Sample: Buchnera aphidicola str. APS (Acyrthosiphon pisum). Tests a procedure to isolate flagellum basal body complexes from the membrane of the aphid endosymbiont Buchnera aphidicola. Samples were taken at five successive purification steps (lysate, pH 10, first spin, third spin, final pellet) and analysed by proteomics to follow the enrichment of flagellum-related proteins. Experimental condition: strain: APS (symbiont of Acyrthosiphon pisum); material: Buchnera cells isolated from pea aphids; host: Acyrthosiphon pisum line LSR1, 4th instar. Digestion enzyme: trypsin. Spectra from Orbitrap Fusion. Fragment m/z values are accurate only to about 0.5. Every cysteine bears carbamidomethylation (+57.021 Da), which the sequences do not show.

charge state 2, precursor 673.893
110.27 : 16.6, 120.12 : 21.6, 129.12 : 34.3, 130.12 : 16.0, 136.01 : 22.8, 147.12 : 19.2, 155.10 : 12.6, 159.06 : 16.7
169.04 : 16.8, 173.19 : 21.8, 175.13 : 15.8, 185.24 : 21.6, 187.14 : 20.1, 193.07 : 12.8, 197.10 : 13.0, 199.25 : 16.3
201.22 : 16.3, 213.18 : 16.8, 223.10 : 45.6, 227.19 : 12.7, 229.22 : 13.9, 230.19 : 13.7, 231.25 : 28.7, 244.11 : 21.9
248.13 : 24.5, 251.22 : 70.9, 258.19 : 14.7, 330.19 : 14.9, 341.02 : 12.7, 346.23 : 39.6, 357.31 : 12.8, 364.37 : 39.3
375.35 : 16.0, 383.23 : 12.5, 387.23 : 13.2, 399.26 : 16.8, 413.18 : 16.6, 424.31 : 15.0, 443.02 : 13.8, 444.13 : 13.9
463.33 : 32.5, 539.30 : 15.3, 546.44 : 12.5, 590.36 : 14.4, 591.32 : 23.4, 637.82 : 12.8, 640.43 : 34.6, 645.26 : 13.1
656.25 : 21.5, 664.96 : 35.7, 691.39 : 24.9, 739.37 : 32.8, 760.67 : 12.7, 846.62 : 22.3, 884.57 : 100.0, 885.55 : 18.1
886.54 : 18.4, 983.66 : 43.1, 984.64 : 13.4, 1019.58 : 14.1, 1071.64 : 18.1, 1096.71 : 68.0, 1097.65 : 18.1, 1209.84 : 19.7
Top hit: HLIVPIIADEAR
Assignment confidence: confident, 99%
Not ruled out: none
Modified residues: none; Chemical formula: C61H103N17O17; Monoisotopic mass: 1345.7718 Da; Intensity explained: 42%; Source protein: Pyruvate dehydrogenase E1 component (aceE, P57301); Position in protein: 514-525; Neutral mass: 1345.771 Da; Order not fixed by the main ion series: P5-D9, E10-A11
What each peak is:
m/z 884.57: y8
m/z 251.22: b2
m/z 1096.71: y10
m/z 223.10: a2
m/z 983.66: y9
m/z 346.23: b3-H2O
m/z 364.37: b3
m/z 664.96: parent-H2O²⁺
m/z 463.33: b4
m/z 1209.84: y11
m/z 885.55: y8 isotope
m/z 1097.65: y10 isotope
m/z 375.35: y3
m/z 175.13: y1
m/z 229.22: y2-NH3
m/z 443.02: y8²⁺
m/z 984.64: y9 isotope
m/z 357.31: y3-H2O